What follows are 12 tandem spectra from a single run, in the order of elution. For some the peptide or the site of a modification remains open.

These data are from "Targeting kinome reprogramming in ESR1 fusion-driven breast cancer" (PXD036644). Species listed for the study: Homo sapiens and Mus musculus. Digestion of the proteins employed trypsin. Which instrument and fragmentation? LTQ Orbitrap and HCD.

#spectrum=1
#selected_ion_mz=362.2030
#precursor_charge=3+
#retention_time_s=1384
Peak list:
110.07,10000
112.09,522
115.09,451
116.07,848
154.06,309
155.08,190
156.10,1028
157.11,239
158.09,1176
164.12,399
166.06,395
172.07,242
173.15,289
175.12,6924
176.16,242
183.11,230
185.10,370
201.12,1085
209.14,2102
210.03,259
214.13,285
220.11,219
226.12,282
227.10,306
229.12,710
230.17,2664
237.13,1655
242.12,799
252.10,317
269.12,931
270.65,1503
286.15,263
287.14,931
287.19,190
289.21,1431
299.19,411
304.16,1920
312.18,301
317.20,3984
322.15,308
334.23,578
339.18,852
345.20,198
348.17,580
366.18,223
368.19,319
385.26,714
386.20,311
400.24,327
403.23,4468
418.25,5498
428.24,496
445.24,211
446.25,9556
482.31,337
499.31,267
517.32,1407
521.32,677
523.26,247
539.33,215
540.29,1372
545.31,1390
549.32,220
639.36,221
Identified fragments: [(110.07, "immonium H"), (446.25, "b2"), (175.12, "y1"), (418.25, "a2"), (403.23, "y3"), (317.20, "b1"), (230.17, "tag ion"), (209.14, "int(VH-28)"), (237.13, "int(VH)"), (270.65, "y4^2"), (289.21, "a1"), (517.32, "a3"), (545.31, "b3"), (540.29, "y4"), (158.09, "y1-17"), (201.12, "int(EV-28)"), (229.12, "int(EV)"), (348.17, "int(EVH-18)"), (112.09, "immonium R-17"), (428.24, "b2-18"), (386.20, "y3-17"), (523.26, "y4-17"), (157.11, "y1-18"), (366.18, "int(EVH)"), (639.36, "y5")]
Proposed sequence: [+229.1629]-SEVHDLR
Probability correct: 0.95

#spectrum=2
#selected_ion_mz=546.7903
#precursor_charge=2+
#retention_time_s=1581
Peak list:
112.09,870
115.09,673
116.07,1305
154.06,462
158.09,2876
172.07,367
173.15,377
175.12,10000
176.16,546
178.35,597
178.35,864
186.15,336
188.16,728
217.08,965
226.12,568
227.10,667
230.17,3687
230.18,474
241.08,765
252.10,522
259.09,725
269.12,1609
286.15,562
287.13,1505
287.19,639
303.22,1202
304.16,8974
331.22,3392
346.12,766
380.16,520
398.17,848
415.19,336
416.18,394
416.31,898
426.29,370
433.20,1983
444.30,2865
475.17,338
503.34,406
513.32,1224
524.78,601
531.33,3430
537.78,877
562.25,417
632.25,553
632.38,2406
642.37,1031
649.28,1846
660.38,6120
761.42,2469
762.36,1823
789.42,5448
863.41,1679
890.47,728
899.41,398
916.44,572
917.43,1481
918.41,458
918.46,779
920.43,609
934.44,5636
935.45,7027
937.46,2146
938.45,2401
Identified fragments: [(175.12, "y1"), (304.16, "y2"), (660.38, "b4"), (789.42, "b5"), (230.17, "tag ion"), (531.33, "b3"), (331.22, "b1"), (158.09, "y1-17"), (444.30, "b2"), (761.42, "a5"), (632.38, "a4"), (433.20, "y3"), (649.28, "y5"), (762.36, "y6"), (287.13, "y2-17"), (513.32, "b3-18"), (303.22, "a1"), (642.37, "b4-18"), (217.08, "int(SE)"), (416.31, "a2"), (537.78, "precursor-18^2"), (112.09, "immonium R-17"), (918.46, "b6"), (346.12, "int(SEE)"), (241.08, "int(EE-18)"), (890.47, "a6"), (259.09, "int(EE)"), (286.15, "y2-18"), (632.25, "y5-17"), (562.25, "y4"), (503.34, "a3"), (416.18, "y3-17"), (426.29, "b2-18"), (475.17, "int(SEEE)"), (415.19, "y3-18")]
Proposed sequence: [+229.1629]-TISEEER
Probability correct: 0.65
Lower-ranked matches: [+229.1629]-TLSEEER 0.35
The sequence fits with Ile and with Leu.

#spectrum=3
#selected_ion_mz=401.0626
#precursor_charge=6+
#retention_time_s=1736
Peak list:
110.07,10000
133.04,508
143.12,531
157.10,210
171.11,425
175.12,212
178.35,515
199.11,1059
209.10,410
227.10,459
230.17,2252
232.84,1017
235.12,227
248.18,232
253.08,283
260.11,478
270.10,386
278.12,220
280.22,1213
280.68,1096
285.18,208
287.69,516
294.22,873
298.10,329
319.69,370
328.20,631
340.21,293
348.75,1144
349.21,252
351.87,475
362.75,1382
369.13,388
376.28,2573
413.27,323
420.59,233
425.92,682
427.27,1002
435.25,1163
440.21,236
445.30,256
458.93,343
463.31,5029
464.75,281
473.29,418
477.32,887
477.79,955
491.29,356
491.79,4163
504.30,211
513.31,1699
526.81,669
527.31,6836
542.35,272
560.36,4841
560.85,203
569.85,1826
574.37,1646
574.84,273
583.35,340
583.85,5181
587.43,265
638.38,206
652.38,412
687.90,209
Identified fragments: [(110.07, "immonium H"), (527.31, "b5^2"), (583.85, "b6^2"), (463.31, "y2"), (560.36, "y3"), (491.79, "b4^2"), (376.28, "y1"), (230.17, "tag ion"), (362.75, "b2^2"), (435.25, "b7^3"), (280.68, "y3^2"), (427.27, "b3^2"), (294.22, "b1^2"), (328.20, "b4^3"), (143.12, "int(AV-28)"), (133.04, "immonium C(cam)"), (351.87, "b5^3"), (171.11, "int(AV)"), (652.38, "b7^2"), (209.10, "int(HA)"), (369.13, "int(AC[+57.0215]H)"), (270.10, "int(C[+57.0215]H-28)"), (458.93, "b8^3"), (298.10, "int(C[+57.0215]H)"), (340.21, "y4-18^2"), (464.75, "y6^2"), (574.84, "b6-18^2"), (542.35, "y3-18"), (587.43, "b1"), (445.30, "y2-18"), (349.21, "y4^2"), (235.12, "int(HP)"), (687.90, "b8^2"), (285.18, "b3^3")]
Proposed sequence: [+229.1629]-K[+229.1629]HEEAIHAVAC[+57.0215]HPSK[+229.1629]
Probability correct: 0.99

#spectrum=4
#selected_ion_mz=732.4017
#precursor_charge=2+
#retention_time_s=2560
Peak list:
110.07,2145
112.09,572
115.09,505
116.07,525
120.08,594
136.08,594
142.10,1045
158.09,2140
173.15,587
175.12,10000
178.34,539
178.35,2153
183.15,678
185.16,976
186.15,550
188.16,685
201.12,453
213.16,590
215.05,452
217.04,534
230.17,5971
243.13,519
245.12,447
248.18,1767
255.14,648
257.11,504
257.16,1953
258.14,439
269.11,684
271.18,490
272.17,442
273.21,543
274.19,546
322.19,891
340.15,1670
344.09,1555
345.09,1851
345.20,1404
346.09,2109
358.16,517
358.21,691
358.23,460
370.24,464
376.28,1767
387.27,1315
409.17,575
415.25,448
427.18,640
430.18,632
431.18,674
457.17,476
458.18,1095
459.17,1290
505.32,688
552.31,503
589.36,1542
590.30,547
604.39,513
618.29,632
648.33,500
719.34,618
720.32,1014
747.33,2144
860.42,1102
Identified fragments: [(230.17, "tag ion"), (376.28, "y1"), (345.20, "b1"), (860.42, "b6"), (505.32, "y2"), (604.39, "y3")]
Proposed sequence: [+229.1629]-DGLSEEVEK[+229.1629]
Probability correct: 0.90

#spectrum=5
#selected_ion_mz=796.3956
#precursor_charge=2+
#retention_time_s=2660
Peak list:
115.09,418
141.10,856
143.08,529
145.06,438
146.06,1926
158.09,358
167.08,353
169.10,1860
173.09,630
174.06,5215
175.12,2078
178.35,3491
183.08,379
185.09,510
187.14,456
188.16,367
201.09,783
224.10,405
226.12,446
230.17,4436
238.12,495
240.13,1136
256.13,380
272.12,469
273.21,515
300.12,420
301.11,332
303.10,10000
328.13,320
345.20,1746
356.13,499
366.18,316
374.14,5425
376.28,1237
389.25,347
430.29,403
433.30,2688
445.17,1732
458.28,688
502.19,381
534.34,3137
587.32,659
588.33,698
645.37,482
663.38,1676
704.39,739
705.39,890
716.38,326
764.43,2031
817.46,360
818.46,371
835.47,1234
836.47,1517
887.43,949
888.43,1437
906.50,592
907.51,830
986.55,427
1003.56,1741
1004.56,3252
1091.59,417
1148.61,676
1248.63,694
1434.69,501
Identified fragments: [(303.10, "b2"), (374.14, "b3"), (174.06, "b1"), (230.17, "tag ion"), (534.34, "y3"), (433.30, "y2"), (764.43, "y5"), (146.06, "a1"), (169.10, "int(PA)"), (1003.56, "y8"), (445.17, "b4"), (663.38, "y4"), (376.28, "y1"), (835.47, "y6"), (240.13, "int(PAA)"), (141.10, "int(PA-28)"), (201.09, "int(EA)"), (173.09, "int(AT)"), (906.50, "y7"), (143.08, "int(AA)"), (185.09, "int(SP)"), (356.13, "b3-18"), (238.12, "int(SPA-18)"), (645.37, "y4-18"), (272.12, "int(EAA)"), (145.06, "int(GS)"), (115.09, "int(AA-28)"), (502.19, "b5"), (256.13, "int(SPA)"), (183.08, "int(EA-18)"), (818.46, "y6-18 isotope"), (817.46, "y6-18"), (167.08, "int(SP-18)")]
Proposed sequence: [+42.0106]-MEAAGSPAATETGK[+229.1629]
Probability correct: 0.99
Looks chimeric with: [+229.1629]-DLEQGDVSETIR, 2+, precursor 795.91. Ions: y1 175.12, y3 389.25, b2 458.28, b3 587.32, y6 704.39, b6 887.43

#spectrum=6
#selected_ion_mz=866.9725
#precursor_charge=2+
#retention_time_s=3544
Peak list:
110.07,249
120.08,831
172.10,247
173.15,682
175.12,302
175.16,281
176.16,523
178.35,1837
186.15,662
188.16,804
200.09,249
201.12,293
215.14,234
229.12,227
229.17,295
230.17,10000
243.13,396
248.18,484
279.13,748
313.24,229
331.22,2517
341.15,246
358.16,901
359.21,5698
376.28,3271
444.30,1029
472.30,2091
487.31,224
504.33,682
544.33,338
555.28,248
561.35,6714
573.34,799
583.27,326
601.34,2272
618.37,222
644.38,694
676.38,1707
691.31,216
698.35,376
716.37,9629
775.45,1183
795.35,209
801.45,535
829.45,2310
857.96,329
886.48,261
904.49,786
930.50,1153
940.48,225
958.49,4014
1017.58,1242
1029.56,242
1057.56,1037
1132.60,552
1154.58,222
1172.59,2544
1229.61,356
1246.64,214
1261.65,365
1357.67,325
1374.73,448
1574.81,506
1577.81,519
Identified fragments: [(230.17, "tag ion"), (716.37, "b4"), (561.35, "y3"), (359.21, "b1"), (958.49, "b6"), (376.28, "y1"), (1172.59, "b8"), (331.22, "a1"), (829.45, "b5"), (601.34, "b3"), (472.30, "b2"), (676.38, "y4"), (1017.58, "y7"), (775.45, "y5"), (930.50, "a6"), (1057.56, "b7"), (444.30, "a2"), (358.16, "int(LED)"), (573.34, "a3"), (904.49, "y6"), (504.33, "y2"), (1132.60, "y8"), (801.45, "a5"), (1374.73, "y10"), (243.13, "int(LE)"), (698.35, "b4-18"), (1261.65, "y9"), (1229.61, "b9"), (544.33, "y3-17"), (857.96, "precursor-18^2"), (1357.67, "b10"), (201.12, "int(DL-28)"), (886.48, "y6-18"), (1029.56, "a7"), (215.14, "int(LE-28)"), (229.12, "int(DL)"), (940.48, "b6-18"), (487.31, "y2-17"), (1154.58, "b8-18")]
Proposed sequence: [+229.1629]-ELEDLEVDGQK[+229.1629]
Probability correct: 0.99

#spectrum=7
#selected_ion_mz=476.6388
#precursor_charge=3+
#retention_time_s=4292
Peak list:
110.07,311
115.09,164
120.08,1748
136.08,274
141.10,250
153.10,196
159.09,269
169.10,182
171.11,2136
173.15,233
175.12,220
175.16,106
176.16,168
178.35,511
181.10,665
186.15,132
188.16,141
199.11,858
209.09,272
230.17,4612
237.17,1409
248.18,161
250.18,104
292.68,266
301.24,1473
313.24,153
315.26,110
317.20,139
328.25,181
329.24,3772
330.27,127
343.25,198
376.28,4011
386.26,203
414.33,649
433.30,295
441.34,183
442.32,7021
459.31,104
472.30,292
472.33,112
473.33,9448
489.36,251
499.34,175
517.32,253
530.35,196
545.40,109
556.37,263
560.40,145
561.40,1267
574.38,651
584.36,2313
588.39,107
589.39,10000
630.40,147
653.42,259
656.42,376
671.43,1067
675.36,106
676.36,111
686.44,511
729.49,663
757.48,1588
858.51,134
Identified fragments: [(589.39, "b3"), (473.33, "y2"), (442.32, "b2"), (230.17, "tag ion"), (376.28, "y1"), (329.24, "b1"), (171.11, "int(PT-28)"), (120.08, "immonium F"), (757.48, "b5"), (301.24, "a1"), (237.17, "y2^2"), (561.40, "a3"), (671.43, "y4"), (199.11, "int(PT)"), (181.10, "int(PT-18)"), (729.49, "a5"), (574.38, "y3"), (414.33, "a2"), (686.44, "b4"), (556.37, "y3-18"), (653.42, "y4-18"), (141.10, "int(PA-28)"), (169.10, "int(PA)")]
Proposed sequence: [+229.1629]-VIFPAPTPK[+229.1629]
Probability correct: 0.99

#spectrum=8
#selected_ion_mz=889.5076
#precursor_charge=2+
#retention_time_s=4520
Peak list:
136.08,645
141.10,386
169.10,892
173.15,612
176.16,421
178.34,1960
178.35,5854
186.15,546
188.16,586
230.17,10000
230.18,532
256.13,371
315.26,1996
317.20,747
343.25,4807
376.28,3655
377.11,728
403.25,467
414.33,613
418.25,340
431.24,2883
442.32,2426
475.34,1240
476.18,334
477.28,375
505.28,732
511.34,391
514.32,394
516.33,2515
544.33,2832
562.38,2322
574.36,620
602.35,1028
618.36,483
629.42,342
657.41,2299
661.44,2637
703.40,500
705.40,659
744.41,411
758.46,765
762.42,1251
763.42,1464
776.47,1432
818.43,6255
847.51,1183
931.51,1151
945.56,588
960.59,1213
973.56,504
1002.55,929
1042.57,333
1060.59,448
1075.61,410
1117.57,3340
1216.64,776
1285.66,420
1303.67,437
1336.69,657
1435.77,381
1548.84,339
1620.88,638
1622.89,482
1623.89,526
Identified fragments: [(230.17, "tag ion"), (818.43, "b5"), (343.25, "b1"), (376.28, "y1"), (1117.57, "b8"), (661.44, "y4"), (442.32, "b2"), (562.38, "y3"), (315.26, "a1"), (776.47, "y5"), (475.34, "y2"), (960.59, "y7"), (847.51, "y6"), (931.51, "b6"), (602.35, "b3"), (1002.55, "b7"), (1216.64, "b9"), (758.46, "y5-18"), (377.11, "int(C[+57.0215]TD)"), (1336.69, "y10"), (574.36, "a3"), (414.33, "a2"), (703.40, "b4"), (1303.67, "b10"), (1285.66, "b10-18"), (1075.61, "y8"), (1435.77, "y11"), (476.18, "int(VC[+57.0215]TD)")]
Proposed sequence: [+229.1629]-LVC[+57.0215]TDIADVSVK[+229.1629]
Probability correct: 0.99

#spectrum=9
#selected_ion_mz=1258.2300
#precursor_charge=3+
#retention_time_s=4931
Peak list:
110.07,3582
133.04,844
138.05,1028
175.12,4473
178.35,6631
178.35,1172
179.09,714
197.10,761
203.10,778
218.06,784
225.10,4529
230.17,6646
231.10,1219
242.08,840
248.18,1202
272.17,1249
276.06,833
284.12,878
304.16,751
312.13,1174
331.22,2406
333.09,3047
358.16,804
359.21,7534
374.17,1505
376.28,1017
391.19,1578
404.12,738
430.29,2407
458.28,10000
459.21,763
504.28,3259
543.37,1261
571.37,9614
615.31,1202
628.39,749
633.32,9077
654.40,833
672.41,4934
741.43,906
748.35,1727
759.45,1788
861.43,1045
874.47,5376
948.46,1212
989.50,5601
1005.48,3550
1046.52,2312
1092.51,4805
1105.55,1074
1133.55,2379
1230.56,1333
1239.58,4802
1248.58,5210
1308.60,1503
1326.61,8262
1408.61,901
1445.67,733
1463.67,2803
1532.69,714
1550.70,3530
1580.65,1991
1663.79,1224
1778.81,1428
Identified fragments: [(458.28, "b2"), (571.37, "b3"), (633.32, "y5"), (1326.61, "y12"), (359.21, "b1"), (230.17, "tag ion"), (989.50, "b7"), (874.47, "b6"), (1248.58, "b10"), (672.41, "b4"), (1092.51, "y10"), (1239.58, "y11"), (225.10, "int(SH)"), (175.12, "y1"), (110.07, "immonium H"), (1005.48, "y9"), (1550.70, "y14"), (504.28, "y4"), (333.09, "int(DC[+57.0215]G)"), (1463.67, "y13"), (430.29, "a2"), (331.22, "a1"), (1133.55, "b9"), (1046.52, "b8"), (1580.65, "b13"), (759.45, "b5"), (748.35, "y6"), (391.19, "y3"), (374.17, "y3-17"), (1308.60, "y12-18"), (1778.81, "y16"), (1230.56, "b10-18"), (543.37, "a3"), (1663.79, "y15"), (231.10, "int(TE)"), (948.46, "y8"), (615.31, "y5-18"), (312.13, "int(SHS)"), (1105.55, "a9"), (861.43, "y7"), (741.43, "b5-18"), (1408.61, "b11"), (133.04, "immonium C(cam)"), (276.06, "int(DC[+57.0215])"), (654.40, "b4-18"), (358.16, "int(ELD)"), (218.06, "int(C[+57.0215]G)"), (203.10, "int(TE-28)"), (459.21, "int(TELD)"), (197.10, "int(SH-28)"), (304.16, "y2"), (404.12, "int(C[+57.0215]GDA)"), (1445.67, "y13-18"), (1532.69, "y14-18")]
Proposed sequence: [+229.1629]-EVITSDDGSDC[+57.0215]GDATELDISHSFSGSLDELSER
Probability correct: 0.99

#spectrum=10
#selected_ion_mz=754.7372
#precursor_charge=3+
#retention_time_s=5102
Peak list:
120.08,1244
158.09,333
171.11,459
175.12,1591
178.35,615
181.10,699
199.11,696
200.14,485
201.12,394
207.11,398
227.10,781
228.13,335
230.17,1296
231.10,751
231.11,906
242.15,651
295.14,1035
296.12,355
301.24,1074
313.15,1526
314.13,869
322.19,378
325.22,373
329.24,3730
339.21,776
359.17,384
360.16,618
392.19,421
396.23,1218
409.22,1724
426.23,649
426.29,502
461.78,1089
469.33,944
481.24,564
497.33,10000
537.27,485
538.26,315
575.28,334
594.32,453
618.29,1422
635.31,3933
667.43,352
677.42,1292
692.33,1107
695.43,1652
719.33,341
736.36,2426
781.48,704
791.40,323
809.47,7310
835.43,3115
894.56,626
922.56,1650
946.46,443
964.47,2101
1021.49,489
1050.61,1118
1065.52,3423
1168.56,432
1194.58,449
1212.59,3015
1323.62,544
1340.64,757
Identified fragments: [(497.33, "b3"), (809.47, "b6"), (635.31, "y5"), (329.24, "b1"), (1065.52, "y9"), (835.43, "y7"), (1212.59, "y10"), (736.36, "y6"), (964.47, "y8"), (409.22, "y3"), (695.43, "b5"), (922.56, "b7"), (175.12, "y1"), (313.15, "int(PTN)"), (618.29, "y5-17"), (230.17, "tag ion"), (677.42, "b5-18"), (120.08, "immonium F"), (1050.61, "b8"), (301.24, "a1"), (295.14, "int(PTN-18)"), (469.33, "a3"), (314.13, "int(PES)"), (227.10, "int(PE)"), (1340.64, "y11"), (231.10, "int(TE)"), (781.48, "a6"), (181.10, "int(PT-18)"), (199.11, "int(PT)"), (242.15, "int(LQ)"), (426.23, "int(PTNL)"), (894.56, "a7"), (481.24, "int(PAPTN)"), (1323.62, "y11-17"), (426.29, "b2"), (200.14, "int(NL-28)"), (171.11, "int(PT-28)"), (594.32, "int(PAPTNL)"), (1194.58, "y10-18"), (946.46, "y8-18"), (392.19, "y3-17"), (201.12, "int(VT)"), (322.19, "y2"), (296.12, "int(PES-18)"), (667.43, "a5"), (719.33, "y6-17"), (228.13, "int(NL)"), (158.09, "y1-17"), (538.26, "y4")]
Proposed sequence: [+229.1629]-VPAPTNLQFTEVTPESFR
Probability correct: 0.99

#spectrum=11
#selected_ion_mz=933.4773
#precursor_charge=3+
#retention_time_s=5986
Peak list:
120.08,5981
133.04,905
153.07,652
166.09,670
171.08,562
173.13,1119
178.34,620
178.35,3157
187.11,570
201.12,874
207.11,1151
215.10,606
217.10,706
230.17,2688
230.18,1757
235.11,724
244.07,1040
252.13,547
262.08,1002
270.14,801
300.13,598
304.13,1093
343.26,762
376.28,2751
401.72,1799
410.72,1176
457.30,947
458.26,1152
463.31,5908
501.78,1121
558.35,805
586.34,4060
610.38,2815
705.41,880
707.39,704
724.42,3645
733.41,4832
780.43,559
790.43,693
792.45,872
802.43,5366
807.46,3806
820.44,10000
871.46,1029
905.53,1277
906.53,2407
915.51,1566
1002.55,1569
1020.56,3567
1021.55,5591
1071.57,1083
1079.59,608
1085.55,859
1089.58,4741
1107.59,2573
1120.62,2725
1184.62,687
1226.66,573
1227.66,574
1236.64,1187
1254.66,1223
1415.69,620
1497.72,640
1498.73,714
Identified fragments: [(820.44, "b5"), (120.08, "immonium F"), (463.31, "y2"), (1021.55, "y7-64"), (802.43, "b5-18"), (733.41, "b4"), (1089.58, "b8-18"), (586.34, "b3"), (807.46, "y5-64"), (724.42, "y4"), (1020.56, "b7"), (610.38, "y3"), (376.28, "y1"), (1120.62, "y8-64"), (230.17, "tag ion"), (1107.59, "b8"), (906.53, "y6-64"), (1002.55, "b7-18"), (915.51, "b6-18"), (1254.66, "b9"), (1236.64, "b9-18"), (207.11, "int(FS-28)"), (173.13, "int(SI-28)"), (244.07, "int(C[+57.0215]T-18)"), (871.46, "y5"), (262.08, "int(C[+57.0215]T)"), (457.30, "b2"), (133.04, "immonium C(cam)"), (705.41, "a4"), (201.12, "int(SI)"), (792.45, "a5"), (1085.55, "y7"), (558.35, "a3"), (343.26, "b1"), (235.11, "int(FS)"), (1498.73, "b11-18 isotope"), (217.10, "int(FS-18)"), (707.39, "y4-17"), (1184.62, "y8"), (1497.72, "b11-18"), (1079.59, "a8"), (215.10, "int(VD)"), (1227.66, "a9 isotope"), (1226.66, "a9"), (187.11, "int(VD-28)")]
Proposed sequence: [+229.1629]-INEFSISSFC[+57.0215]TVVDVM[+15.9949]NFSK[+229.1629]
Probability correct: 0.99

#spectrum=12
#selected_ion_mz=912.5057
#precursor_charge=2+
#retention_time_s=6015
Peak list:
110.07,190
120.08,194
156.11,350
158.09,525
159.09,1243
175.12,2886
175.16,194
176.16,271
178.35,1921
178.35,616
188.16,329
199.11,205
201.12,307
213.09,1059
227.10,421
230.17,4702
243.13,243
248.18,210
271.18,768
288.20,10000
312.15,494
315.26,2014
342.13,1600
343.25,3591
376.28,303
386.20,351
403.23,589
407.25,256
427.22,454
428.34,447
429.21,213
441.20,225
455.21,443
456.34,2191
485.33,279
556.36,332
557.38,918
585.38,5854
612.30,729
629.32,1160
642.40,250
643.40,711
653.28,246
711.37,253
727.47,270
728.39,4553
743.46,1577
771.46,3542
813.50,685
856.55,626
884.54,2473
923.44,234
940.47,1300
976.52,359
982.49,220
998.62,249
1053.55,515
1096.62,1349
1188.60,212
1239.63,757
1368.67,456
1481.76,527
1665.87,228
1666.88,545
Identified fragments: [(288.20, "y2"), (585.38, "b3"), (230.17, "tag ion"), (728.39, "y6"), (343.25, "b1"), (771.46, "b4"), (175.12, "y1"), (884.54, "b5"), (456.34, "b2"), (315.26, "a1"), (342.13, "int(PED)"), (743.46, "a4"), (1096.62, "b7"), (940.47, "y8"), (159.09, "immonium W"), (629.32, "y5"), (213.09, "int(PD)"), (557.38, "a3"), (271.18, "y2-17"), (1239.63, "y10"), (612.30, "y5-17"), (856.55, "a5"), (403.23, "y3"), (1481.76, "y12"), (158.09, "y1-17"), (1053.55, "y9"), (312.15, "int(PDV)"), (1368.67, "y11"), (428.34, "a2"), (455.21, "int(PEDI)"), (227.10, "int(PE)"), (386.20, "y3-17"), (711.37, "y6-17"), (653.28, "int(PDVPED)"), (243.13, "int(LE)"), (923.44, "y8-17"), (441.20, "int(DVPE)"), (429.21, "int(LEW)"), (199.11, "int(PE-28)")]
Proposed sequence: [+229.1629]-LLEWLPDVPEDIR
Probability correct: 0.99